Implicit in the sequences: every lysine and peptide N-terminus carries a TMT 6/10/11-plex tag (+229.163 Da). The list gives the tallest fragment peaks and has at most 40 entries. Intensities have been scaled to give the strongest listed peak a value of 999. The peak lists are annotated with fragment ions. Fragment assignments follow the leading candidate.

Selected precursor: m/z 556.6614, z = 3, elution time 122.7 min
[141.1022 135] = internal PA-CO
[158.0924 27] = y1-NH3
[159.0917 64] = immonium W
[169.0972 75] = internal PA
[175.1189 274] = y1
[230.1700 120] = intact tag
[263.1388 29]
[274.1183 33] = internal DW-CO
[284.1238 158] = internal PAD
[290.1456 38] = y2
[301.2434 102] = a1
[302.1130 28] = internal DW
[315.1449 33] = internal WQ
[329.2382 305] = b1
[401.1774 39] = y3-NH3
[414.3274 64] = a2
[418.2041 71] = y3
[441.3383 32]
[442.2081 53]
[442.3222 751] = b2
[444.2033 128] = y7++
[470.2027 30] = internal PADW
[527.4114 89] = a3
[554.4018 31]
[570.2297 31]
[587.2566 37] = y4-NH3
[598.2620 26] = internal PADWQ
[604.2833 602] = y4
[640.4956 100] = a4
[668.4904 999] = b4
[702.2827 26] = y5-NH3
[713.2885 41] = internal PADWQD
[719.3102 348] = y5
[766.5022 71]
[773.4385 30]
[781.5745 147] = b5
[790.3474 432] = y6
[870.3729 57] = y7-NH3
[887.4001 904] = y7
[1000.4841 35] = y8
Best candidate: VILILPADWQDR
Confidence: firm, 99%
Molecular formula: C75[13C]4H127N18[15N]O20
Error: +0.9 ppm
Source protein: Short-chain dehydrogenase/reductase 3 (Dmel\CG13833, Q9VCS2)
Location: 292-303
Protein's organism: Drosophila melanogaster
Residues whose order the peaks leave open: none

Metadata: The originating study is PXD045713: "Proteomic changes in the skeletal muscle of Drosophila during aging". Sample source (organism): Drosophila melanogaster. Recorded for this sample: run type: fraction series; strain: w1118; material: thorax (skeletal muscle), male; mixed conditions: age 1 week and 8 weeks; fraction: 14. Peptides were produced with trypsin as the protease. Instrument used: Orbitrap Fusion. Fragmentation used: HCD.